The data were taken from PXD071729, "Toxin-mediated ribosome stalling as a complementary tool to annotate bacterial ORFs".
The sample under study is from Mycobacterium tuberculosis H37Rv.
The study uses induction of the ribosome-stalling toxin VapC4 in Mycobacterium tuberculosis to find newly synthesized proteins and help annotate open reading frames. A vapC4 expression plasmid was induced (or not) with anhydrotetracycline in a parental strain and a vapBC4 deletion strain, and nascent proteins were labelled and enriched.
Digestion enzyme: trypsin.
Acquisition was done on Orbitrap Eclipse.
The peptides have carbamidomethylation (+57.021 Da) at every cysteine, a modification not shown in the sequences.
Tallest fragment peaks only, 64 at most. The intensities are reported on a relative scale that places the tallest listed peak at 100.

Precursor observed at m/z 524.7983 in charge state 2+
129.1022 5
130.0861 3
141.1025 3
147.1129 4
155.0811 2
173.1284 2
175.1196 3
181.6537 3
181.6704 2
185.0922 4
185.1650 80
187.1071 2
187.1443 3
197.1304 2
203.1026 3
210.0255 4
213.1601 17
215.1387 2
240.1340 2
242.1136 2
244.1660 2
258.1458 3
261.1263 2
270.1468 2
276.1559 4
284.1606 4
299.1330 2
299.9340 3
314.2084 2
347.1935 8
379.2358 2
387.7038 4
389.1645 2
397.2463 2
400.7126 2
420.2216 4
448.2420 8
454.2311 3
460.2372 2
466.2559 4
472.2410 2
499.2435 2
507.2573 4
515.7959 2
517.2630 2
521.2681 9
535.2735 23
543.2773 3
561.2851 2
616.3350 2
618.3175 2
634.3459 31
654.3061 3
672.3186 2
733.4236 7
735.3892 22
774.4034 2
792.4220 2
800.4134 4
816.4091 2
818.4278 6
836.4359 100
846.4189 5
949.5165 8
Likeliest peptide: VITTVSTAEK (confidence 0.99)
Chemical formula: C45H81N11O17 | Monoisotopic mass: 1047.5812 Da | Matched intensity: 77% | Bond coverage: 9 of 9 | From protein: Probable quinone reductase Qor (NADPH:quinone reductase) (Zeta-crystallin homolog protein) (qor, O53146) | Protein positions: 169-178 | Stretches of unproven order: none
Identified fragments: 147.1129: y1, 276.1559: y2, 347.1935: y3, 448.2420: y4, 535.2735: y5, 634.3459: y6, 735.3892: y7, 836.4359: y8, 949.5165: y9, 213.1601: b2, 314.2084: b3, 129.1022: y1-18, 130.0861: y1-17, 258.1458: y2-18, 517.2630: y5-18, 616.3350: y6-18, 818.4278: y8-18, 466.2559: y9-18(2+), 397.2463: b4-18, 185.1650: a2, 515.7959: precursor-18(2+), 185.0922: internal-TT-18, 187.1071: internal-VS, 187.1443: internal-IT-28, 197.1304: internal-IT-18, 203.1026: internal-TT, 215.1387: internal-IT, 389.1645: internal-STAE